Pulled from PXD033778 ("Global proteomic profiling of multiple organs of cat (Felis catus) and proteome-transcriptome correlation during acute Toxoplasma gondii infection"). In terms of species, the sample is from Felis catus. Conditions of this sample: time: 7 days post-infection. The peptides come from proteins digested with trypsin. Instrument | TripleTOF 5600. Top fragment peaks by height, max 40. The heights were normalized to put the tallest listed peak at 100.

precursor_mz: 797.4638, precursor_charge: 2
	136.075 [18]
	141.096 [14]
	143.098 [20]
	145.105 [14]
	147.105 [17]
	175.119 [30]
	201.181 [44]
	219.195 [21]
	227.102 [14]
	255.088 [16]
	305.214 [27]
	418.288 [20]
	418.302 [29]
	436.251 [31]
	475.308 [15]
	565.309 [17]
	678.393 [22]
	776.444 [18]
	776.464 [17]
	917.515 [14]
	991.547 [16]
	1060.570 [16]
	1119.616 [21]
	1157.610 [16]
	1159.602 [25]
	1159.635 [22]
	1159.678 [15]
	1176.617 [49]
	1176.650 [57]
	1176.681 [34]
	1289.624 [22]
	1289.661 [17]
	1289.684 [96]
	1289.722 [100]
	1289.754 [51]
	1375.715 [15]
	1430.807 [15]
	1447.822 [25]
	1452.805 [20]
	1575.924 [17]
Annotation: [(175.119, "y1 +R"), (565.309, "y5"), (678.393, "y6 +L"), (991.547, "y9 +ALE"), (1119.616, "y10 +Q"), (1159.602, "y11-NH3"), (136.075, "immonium Y"), (305.214, "cleaved tag")]
Candidate sequences:
1) [iTRAQ8plex]-LGQALELGYGLR - 0.99
Mods: an iTRAQ 8-plex tag on the N-terminus | Chemical formula: C65[13C]7H120N19[15N]O20 | Calculated monoisotopic mass: 1592.9193 Da | Mass error: -3.9 ppm | Explained intensity: 16% | Backbone bonds with an ion: 5 of 11 | Source protein: Aldehyde dehydrogenase domain-containing protein (ALDH16A1, A0ABI7Z6V8) | Location: 435-446 | Species: Felis catus | Order not shown by the fragments: L1-G2, A4-E6, G8-L11